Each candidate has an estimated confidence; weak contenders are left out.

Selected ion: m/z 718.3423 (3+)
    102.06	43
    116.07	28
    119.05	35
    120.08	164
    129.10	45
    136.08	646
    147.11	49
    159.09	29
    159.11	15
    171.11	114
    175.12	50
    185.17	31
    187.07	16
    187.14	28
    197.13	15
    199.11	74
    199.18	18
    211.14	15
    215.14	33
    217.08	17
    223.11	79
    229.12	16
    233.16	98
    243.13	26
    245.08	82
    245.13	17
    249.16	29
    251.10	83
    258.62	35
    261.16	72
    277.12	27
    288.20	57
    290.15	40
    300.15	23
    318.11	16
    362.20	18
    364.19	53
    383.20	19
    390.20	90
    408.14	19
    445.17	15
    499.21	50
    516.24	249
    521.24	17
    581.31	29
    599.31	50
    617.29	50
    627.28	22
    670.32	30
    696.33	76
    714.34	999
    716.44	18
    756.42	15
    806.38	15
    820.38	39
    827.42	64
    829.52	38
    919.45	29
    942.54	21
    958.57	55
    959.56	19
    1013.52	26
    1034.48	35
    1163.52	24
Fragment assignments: 290.15 -> y2, 516.24 -> y4, 258.62 -> y4²⁺, 617.29 -> y5, 714.34 -> y6, 827.42 -> y7, 261.16 -> b2, 390.20 -> b3, 820.38 -> b7, 919.45 -> b8, 1034.48 -> b9, 1163.52 -> b10, 499.21 -> y4-NH3, 696.33 -> y6-H2O, 233.16 -> a2, 362.20 -> a3, 171.11 -> int. AV, 187.07 -> int. DA, 199.11 -> int. PT, 211.14 -> int. IP, 215.14 -> int. EL-CO, 217.08 -> int. DE-CO, 243.13 -> int. EL, 245.08 -> int. DE, 245.13 -> int. LM, 277.12 -> int. FE, 318.11 -> int. MDA, 383.20 -> int. PER, 408.14 -> int. DEY, 521.24 -> int. FELM, 581.31 -> int. PTPER, 102.06 -> Imm-E, 120.08 -> Imm-F, 136.08 -> Imm-Y
Best hit: IFELMDAVDEYIPTPERD, 0.99
Monoisotopic mass: 2152.0034 Da; Share of listed intensity explained: 77%; Backbone bonds with an ion: 11 of 17; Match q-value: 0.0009; Protein match: Elongation factor Tu (tuf, P33166); Organism: Bacillus subtilis; Precursor neutral mass: 2152.005 Da; Cleavage: one end was not made by the enzyme; Residues the ladder does not order: I1-F2, L4-A7, P15-E16, R17-D18

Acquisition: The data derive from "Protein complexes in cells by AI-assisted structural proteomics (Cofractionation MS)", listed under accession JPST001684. The sample material stems from Bacillus subtilis subsp. subtilis str. 168. Experimental condition: strain: 168. Proteolysis was carried out with trypsin. Which instrument? Q Exactive.